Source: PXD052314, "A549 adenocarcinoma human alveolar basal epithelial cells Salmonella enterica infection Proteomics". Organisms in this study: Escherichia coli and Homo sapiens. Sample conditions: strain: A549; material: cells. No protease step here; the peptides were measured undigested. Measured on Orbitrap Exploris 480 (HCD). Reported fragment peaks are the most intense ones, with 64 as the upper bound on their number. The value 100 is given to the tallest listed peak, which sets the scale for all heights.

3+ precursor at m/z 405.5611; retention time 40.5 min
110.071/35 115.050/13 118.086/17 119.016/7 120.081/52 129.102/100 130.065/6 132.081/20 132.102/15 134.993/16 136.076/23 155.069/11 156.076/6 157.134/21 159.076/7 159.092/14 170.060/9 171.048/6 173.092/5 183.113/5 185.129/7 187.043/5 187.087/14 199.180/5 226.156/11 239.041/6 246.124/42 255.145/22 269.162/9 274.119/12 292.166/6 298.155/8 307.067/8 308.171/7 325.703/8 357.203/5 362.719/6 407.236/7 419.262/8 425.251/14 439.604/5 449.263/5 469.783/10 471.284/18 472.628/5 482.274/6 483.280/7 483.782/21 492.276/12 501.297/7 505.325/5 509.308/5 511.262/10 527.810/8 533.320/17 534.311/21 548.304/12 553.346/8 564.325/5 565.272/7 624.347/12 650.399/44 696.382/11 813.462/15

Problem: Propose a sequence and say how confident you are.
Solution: {"SWKYPKGIHV": "near certain"}

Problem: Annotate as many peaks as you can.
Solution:
mz,ion
110.07,Imm-H
118.09,y1
136.08,Imm-Y
159.09,Imm-W
246.12,a2
255.15,y2
274.12,b2
308.17,internal-GIH
325.70,y6++
407.24,y7++
425.25,y4
471.28,y8++
533.32,internal-PKGIH
553.35,y5
564.33,y9++
565.27,b4
650.40,y6
813.46,y7